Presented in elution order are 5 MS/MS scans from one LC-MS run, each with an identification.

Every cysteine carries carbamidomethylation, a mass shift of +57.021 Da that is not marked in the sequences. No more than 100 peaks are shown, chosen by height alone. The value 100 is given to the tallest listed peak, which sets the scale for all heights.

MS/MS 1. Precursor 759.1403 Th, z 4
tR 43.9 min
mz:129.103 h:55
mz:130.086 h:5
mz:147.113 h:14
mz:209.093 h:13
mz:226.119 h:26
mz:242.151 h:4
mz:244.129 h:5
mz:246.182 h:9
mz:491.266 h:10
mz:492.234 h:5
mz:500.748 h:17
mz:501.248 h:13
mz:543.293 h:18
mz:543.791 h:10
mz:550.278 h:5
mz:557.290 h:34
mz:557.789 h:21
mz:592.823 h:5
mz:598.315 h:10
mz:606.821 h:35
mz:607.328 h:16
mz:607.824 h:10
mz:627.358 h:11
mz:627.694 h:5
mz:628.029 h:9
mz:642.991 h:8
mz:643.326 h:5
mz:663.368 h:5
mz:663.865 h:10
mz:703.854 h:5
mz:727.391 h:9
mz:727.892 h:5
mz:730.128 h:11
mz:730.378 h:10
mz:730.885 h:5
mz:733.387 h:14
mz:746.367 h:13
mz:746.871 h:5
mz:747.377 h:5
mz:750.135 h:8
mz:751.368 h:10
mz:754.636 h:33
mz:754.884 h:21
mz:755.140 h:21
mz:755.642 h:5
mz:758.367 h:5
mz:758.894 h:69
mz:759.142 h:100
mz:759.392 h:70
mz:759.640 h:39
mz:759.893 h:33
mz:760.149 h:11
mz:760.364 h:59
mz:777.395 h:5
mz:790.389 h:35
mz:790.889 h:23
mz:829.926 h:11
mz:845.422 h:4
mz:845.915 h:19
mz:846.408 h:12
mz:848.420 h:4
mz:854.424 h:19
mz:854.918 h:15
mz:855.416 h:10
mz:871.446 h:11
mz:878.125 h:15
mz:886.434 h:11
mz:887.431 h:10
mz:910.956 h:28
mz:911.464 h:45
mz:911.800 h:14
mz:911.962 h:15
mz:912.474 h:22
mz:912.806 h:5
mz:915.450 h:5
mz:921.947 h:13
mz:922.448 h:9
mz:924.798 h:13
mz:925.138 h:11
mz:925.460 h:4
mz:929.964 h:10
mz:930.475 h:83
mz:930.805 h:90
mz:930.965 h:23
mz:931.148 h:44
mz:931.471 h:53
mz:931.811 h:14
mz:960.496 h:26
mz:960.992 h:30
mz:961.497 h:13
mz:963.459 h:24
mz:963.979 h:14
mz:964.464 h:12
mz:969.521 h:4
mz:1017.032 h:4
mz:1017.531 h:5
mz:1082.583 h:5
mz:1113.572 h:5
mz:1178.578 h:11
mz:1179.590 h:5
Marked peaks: 129.103 [y1-H2O+] | 130.086 [y1-NH3+] | 147.113 [y1+] | 226.119 [b2-H2O+] | 242.151 [int. QI] | 244.129 [b2+] | 246.182 [y2+] | 491.266 [y4+] | 492.234 [b9-NH3++] | 500.748 [b9++] | 501.248 [b9++ 13C] | 543.293 [b15+++] | 557.290 [b10++] | 557.789 [b10++ 13C] | 598.315 [b11-NH3++] | 606.821 [b11++] | 607.328 [b11++ 13C] | 607.824 [b11++ 13C2] | 663.368 [b12++] | 663.865 [b12++ 13C] | 727.391 [b13++] | 727.892 [b13++ 13C] | 730.128 [y27++++] | 730.378 [y27++++ 13C] | 733.387 [y6+] | 754.636 [parent-NH3++++] | 754.884 [parent-NH3++++ 13C] | 755.140 [parent-NH3++++ 13C2] | 758.894 [parent++++] | 759.142 [parent++++ 13C] | 759.392 [parent++++ 13C2] | 759.640 [parent++++ 13C3] | 790.389 [y15++] | 790.889 [y15++ 13C] | 845.422 [y16-H2O++] | 845.915 [y16-NH3++] | 848.420 [y7+] | 854.424 [y16++] | 854.918 [y16++ 13C] | 855.416 [y16++ 13C2] | 871.446 [b17++] | 910.956 [y17++] | 911.464 [y25+++] | 911.800 [y25+++ 13C] | 930.475 [y26+++] | 930.805 [y26+++ 13C] | 960.496 [y18++] | 960.992 [y18++ 13C] | 961.497 [y18++ 13C2] | 963.459 [y8+] | 964.464 [y8+ 13C] | 1017.032 [y19++] | 1017.531 [y19++ 13C] | 1113.572 [b10+] | 1178.578 [y10+] | 1179.590 [y10+ 13C]
Possible identities:
  DKGTGREQQIVIQSSGGLSKDDIENMVK as its M+1 isotope | probable, 90%

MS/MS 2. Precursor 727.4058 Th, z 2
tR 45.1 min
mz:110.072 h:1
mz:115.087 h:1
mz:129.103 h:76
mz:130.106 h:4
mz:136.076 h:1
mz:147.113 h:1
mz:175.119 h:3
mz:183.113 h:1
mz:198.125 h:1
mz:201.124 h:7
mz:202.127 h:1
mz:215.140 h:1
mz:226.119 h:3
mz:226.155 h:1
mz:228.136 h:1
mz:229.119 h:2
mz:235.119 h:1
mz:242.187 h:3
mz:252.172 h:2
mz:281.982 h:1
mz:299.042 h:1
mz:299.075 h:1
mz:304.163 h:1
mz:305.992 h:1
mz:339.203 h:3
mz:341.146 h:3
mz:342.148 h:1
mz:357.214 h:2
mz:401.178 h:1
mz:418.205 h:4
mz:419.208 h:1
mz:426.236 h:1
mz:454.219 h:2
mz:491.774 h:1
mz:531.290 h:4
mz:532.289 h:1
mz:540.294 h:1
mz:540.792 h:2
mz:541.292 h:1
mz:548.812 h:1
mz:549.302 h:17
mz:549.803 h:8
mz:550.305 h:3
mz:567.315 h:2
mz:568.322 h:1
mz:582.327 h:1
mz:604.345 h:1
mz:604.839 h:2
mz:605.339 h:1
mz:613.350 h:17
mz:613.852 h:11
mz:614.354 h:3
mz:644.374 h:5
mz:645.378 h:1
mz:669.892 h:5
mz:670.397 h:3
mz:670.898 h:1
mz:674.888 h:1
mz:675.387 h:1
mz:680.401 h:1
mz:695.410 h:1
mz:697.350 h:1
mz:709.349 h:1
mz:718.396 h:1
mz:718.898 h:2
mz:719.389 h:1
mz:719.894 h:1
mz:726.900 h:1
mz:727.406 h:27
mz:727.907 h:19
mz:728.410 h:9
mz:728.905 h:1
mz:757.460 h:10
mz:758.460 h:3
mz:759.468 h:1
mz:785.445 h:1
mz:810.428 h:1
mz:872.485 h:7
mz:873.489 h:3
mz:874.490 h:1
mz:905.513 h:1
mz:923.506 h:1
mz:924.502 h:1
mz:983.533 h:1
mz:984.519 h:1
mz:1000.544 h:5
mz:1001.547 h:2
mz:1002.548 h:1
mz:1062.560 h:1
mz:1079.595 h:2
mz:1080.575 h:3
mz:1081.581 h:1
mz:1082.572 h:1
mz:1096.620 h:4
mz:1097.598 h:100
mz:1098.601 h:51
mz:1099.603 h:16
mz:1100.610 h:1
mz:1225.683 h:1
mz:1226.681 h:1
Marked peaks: 175.119 [y1+] | 198.125 [int. PQ-CO] | 201.124 [a2+] | 202.127 [a2+ 13C] | 226.119 [int. PQ] | 226.155 [int. KP] | 228.136 [int. IN] | 229.119 [b2+] | 242.187 [int. LK] | 304.163 [y2+] | 339.203 [b3-H2O+] | 341.146 [int. PQN(+0.98)] | 342.148 [int. PQN(+0.98) 13C] | 357.214 [b3+] | 401.178 [y3-NH3+] | 418.205 [y3+] | 419.208 [y3+ 13C] | 491.774 [y8-H2O++] | 531.290 [y4+] | 532.289 [y4+ 13C] | 540.294 [y9-H2O++] | 540.792 [y9-NH3++] | 541.292 [y9-NH3++ 13C] | 549.302 [y9++] | 549.803 [y9++ 13C] | 550.305 [y9++ 13C2] | 567.315 [b10-NH3++] | 582.327 [b5+] | 604.345 [y10-H2O++] | 604.839 [y10-NH3++] | 605.339 [y10-NH3++ 13C] | 613.350 [y10++] | 613.852 [y10++ 13C] | 614.354 [y10++ 13C2] | 644.374 [y5+] | 645.378 [y5+ 13C] | 669.892 [y11++] | 670.397 [y11++ 13C] | 670.898 [y11++ 13C2] | 680.401 [int. PQN(+0.98)LLI] | 697.350 [b6+] | 718.396 [parent-H2O++] | 718.898 [parent-NH3++] | 727.406 [parent++] | 727.907 [parent++ 13C] | 728.410 [parent++ 13C2] | 728.905 [parent++ 13C3] | 757.460 [y6+] | 758.460 [y6+ 13C] | 759.468 [y6+ 13C2] | 872.485 [y7+] | 873.489 [y7+ 13C] | 874.490 [y7+ 13C2] | 905.513 [b8-H2O+] | 1000.544 [y8+] | 1001.547 [y8+ 13C] | 1002.548 [y8+ 13C2] | 1079.595 [y9-H2O+] | 1080.575 [y9-NH3+] | 1081.581 [y9-NH3+ 13C] | 1097.598 [y9+] | 1098.601 [y9+ 13C] | 1099.603 [y9+ 13C2] | 1100.610 [y9+ 13C3] | 1225.683 [y10+] | 1226.681 [y10+ 13C]
Possible identities:
  DLKPQN(+0.98)LLINER | secure, 99%

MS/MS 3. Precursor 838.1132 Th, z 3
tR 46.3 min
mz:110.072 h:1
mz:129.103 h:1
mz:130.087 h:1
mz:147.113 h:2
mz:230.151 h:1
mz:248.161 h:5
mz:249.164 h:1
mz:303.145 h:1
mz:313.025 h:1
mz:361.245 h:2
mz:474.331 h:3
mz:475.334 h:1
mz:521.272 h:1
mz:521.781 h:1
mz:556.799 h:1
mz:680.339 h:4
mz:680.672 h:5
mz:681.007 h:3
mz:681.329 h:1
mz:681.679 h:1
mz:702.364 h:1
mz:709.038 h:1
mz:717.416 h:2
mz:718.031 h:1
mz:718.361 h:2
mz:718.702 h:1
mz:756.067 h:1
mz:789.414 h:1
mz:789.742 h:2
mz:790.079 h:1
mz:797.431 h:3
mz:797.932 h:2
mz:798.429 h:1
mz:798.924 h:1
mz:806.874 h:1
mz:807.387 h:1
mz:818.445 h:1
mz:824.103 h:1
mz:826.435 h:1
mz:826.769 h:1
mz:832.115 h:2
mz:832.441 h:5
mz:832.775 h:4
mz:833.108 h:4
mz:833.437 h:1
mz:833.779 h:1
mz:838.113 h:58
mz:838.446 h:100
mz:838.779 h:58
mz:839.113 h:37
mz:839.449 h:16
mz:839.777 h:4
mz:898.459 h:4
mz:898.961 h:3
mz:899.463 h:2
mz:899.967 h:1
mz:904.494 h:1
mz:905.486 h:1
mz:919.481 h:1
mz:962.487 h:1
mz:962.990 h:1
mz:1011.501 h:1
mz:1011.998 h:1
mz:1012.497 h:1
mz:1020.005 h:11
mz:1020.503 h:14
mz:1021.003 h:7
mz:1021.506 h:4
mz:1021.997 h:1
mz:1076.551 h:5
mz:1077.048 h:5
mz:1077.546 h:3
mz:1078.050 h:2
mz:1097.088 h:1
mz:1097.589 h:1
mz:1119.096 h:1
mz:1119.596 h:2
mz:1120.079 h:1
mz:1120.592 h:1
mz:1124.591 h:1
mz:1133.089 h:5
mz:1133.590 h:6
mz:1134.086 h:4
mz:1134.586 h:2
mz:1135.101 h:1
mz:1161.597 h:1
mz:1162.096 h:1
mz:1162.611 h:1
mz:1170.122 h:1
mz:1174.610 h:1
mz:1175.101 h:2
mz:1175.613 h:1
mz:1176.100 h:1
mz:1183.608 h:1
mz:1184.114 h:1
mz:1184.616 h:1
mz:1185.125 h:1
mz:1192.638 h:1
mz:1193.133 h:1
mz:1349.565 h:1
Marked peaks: 110.072 [Imm-H] | 129.103 [y1-H2O+] | 130.087 [y1-NH3+] | 147.113 [y1+] | 230.151 [y2-H2O+] | 248.161 [y2+] | 249.164 [y2+ 13C] | 303.145 [b2-NH3+] | 361.245 [y3+] | 474.331 [y4+] | 475.334 [y4+ 13C] | 521.272 [b9++] | 556.799 [b10++] | 717.416 [y7+] | 797.431 [b14++] | 797.932 [b14++ 13C] | 798.429 [b14++ 13C2] | 798.924 [b14++ 13C3] | 832.115 [parent-H2O+++] | 832.441 [y8+] | 833.437 [y8+ 13C] | 838.113 [parent+++] | 838.446 [parent+++ 13C] | 838.779 [parent+++ 13C2] | 839.113 [parent+++ 13C3] | 898.459 [b16++] | 898.961 [b16++ 13C] | 899.463 [b16++ 13C2] | 899.967 [b16++ 13C3] | 904.494 [b8+] | 919.481 [y9+] | 962.487 [b18++] | 962.990 [b18++ 13C] | 1011.501 [b19-NH3++] | 1011.998 [b19-NH3++ 13C] | 1012.497 [b19-NH3++ 13C2] | 1020.005 [b19++] | 1020.503 [b19++ 13C] | 1021.003 [b19++ 13C2] | 1021.506 [b19++ 13C3] | 1076.551 [b20++] | 1077.048 [b20++ 13C] | 1077.546 [b20++ 13C2] | 1078.050 [b20++ 13C3] | 1097.088 [y21++] | 1097.589 [y21++ 13C] | 1124.591 [b21-NH3++] | 1133.089 [b21++] | 1133.590 [b21++ 13C] | 1134.086 [b21++ 13C2] | 1134.586 [b21++ 13C3] | 1174.610 [b22-H2O++] | 1175.101 [b22-NH3++] | 1175.613 [b22-NH3++ 13C] | 1183.608 [b22++] | 1184.114 [b22++ 13C] | 1184.616 [b22++ 13C2] | 1185.125 [b22++ 13C3]
Possible identities:
  YRAEALLSHAPRLDSDGADLLTK | secure, 99%

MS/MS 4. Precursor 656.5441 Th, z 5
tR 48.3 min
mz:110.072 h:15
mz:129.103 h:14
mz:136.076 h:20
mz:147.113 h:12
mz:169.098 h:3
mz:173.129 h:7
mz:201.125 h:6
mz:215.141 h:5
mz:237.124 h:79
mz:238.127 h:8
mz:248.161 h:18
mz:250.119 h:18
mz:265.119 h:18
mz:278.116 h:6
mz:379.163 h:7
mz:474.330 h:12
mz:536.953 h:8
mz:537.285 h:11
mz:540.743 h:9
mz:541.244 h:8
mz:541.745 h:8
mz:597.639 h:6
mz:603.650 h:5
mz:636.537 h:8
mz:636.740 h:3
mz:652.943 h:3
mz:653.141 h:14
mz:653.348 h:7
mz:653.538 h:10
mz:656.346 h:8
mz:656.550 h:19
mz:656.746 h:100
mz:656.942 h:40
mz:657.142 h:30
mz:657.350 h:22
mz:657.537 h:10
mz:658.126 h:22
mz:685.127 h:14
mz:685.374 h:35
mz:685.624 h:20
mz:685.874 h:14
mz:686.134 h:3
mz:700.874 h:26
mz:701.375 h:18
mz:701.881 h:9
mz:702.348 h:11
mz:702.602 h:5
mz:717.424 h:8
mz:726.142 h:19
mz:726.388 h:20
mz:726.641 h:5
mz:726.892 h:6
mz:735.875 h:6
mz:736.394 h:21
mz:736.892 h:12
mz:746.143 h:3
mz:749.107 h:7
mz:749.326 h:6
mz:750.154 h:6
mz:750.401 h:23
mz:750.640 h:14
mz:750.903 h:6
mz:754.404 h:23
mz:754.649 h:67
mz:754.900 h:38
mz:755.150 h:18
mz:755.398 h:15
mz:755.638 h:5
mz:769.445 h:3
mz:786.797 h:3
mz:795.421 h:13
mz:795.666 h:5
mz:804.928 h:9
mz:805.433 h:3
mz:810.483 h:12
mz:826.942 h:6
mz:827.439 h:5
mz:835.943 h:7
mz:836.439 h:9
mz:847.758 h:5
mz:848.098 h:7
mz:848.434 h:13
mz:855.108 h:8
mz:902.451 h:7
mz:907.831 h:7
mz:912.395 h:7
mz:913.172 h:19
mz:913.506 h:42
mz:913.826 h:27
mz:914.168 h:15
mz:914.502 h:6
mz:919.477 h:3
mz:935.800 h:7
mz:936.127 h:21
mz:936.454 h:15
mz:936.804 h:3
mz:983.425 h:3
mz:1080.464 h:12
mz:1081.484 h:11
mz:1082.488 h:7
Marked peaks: 110.072 [Imm-H] | 129.103 [y1-H2O+] | 136.076 [Imm-Y] | 147.113 [y1+] | 237.124 [a2+] | 238.127 [a2+ 13C] | 248.161 [y2+] | 265.119 [b2+] | 379.163 [b3+] | 474.330 [y4+] | 536.953 [y15+++] | 537.285 [y15+++ 13C] | 603.650 [y17+++] | 652.943 [parent-H2O^5] | 653.141 [parent-NH3^5] | 700.874 [y13++] | 701.375 [y13++ 13C] | 701.881 [y13++ 13C2] | 717.424 [y7+] | 735.875 [b12++] | 736.394 [y14++] | 736.892 [y14++ 13C] | 804.928 [y15++] | 805.433 [y15++ 13C] | 826.942 [b14-H2O++] | 827.439 [b14-H2O++ 13C] | 835.943 [b14++] | 836.439 [b14++ 13C] | 848.434 [y16++] | 902.451 [y9-NH3+] | 913.172 [y25+++] | 913.506 [y25+++ 13C] | 919.477 [y9+] | 935.800 [b25+++] | 936.127 [b25+++ 13C] | 936.454 [b25+++ 13C2]
Possible identities:
  TYNYPKYRAEALLSHAPRLDSDGADLLTK | secure, 99%

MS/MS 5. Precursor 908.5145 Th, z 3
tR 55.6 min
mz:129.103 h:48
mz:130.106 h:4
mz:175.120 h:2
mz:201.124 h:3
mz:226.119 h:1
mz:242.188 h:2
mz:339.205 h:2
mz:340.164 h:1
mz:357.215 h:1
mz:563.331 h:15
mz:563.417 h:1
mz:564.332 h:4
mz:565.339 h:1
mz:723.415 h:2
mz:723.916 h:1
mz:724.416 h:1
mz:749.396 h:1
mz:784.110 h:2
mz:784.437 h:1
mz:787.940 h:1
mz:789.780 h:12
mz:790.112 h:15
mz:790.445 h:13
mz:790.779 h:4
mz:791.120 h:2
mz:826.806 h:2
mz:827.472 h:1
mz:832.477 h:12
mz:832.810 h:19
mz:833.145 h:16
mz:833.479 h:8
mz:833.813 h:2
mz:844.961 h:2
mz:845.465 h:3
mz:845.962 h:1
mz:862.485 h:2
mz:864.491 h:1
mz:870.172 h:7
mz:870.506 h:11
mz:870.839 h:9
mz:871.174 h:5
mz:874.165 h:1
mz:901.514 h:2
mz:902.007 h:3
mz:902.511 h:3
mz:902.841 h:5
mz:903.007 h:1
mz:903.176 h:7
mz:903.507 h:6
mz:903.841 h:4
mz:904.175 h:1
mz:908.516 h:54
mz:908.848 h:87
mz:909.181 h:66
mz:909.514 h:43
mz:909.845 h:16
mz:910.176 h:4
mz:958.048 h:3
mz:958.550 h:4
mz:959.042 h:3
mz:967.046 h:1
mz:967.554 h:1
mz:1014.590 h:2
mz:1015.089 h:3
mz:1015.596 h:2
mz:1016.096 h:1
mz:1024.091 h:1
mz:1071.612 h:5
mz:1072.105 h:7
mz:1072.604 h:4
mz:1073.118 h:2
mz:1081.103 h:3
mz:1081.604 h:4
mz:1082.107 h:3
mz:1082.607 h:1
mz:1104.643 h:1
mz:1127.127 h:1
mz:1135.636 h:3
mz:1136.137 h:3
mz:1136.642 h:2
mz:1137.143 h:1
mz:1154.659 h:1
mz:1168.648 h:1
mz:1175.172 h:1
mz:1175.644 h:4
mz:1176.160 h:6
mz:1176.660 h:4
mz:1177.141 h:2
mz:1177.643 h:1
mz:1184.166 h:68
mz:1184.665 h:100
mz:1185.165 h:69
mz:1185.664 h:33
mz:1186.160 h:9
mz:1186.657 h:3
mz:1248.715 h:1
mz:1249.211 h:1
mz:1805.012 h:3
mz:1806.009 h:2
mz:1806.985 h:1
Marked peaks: 175.120 [y1+] | 201.124 [a2+] | 226.119 [int. PQ] | 242.188 [int. LK] | 339.205 [b3-H2O+] | 340.164 [int. PQN] | 357.215 [b3+] | 563.331 [y5+] | 564.332 [y5+ 13C] | 565.339 [y5+ 13C2] | 723.415 [y13++] | 723.916 [y13++ 13C] | 724.416 [y13++ 13C2] | 749.396 [y7+] | 787.940 [y14++] | 789.780 [y21+++] | 790.112 [y21+++ 13C] | 790.445 [y21+++ 13C2] | 790.779 [y21+++ 13C3] | 832.477 [y22+++] | 832.810 [y22+++ 13C] | 833.145 [y22+++ 13C2] | 833.479 [y22+++ 13C3] | 844.961 [y15++] | 845.465 [y8-NH3+] | 862.485 [y8+] | 870.172 [y23+++] | 870.506 [y23+++ 13C] | 870.839 [y23+++ 13C2] | 871.174 [y23+++ 13C3] | 901.514 [y16++] | 902.841 [parent-NH3+++] | 903.176 [parent-NH3+++ 13C] | 903.507 [parent-NH3+++ 13C2] | 903.841 [parent-NH3+++ 13C3] | 908.516 [parent+++] | 908.848 [parent+++ 13C] | 909.181 [parent+++ 13C2] | 909.514 [parent+++ 13C3] | 958.048 [y17++] | 958.550 [y17++ 13C] | 1014.590 [y18++] | 1015.089 [b18-NH3++] | 1015.596 [b18-NH3++ 13C] | 1016.096 [b18-NH3++ 13C2] | 1071.612 [y19++] | 1072.105 [y19++ 13C] | 1072.604 [y19++ 13C2] | 1081.103 [b19++] | 1081.604 [b19++ 13C] | 1082.107 [b19++ 13C2] | 1082.607 [b19++ 13C3] | 1127.127 [y20-NH3++] | 1135.636 [y20++] | 1136.137 [y20++ 13C] | 1136.642 [y20++ 13C2] | 1137.143 [y20++ 13C3] | 1154.659 [b20++] | 1175.172 [y21-H2O++] | 1175.644 [y21-NH3++] | 1184.166 [y21++] | 1184.665 [y21++ 13C] | 1185.165 [y21++ 13C2] | 1185.664 [y21++ 13C3]
Possible identities:
  DLKPQNLLINERGELKLADFGLAR | secure, 99%

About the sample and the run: Origin (species): Homo sapiens. The proteins were cleaved with trypsin. The peptide ions were fragmented by HCD.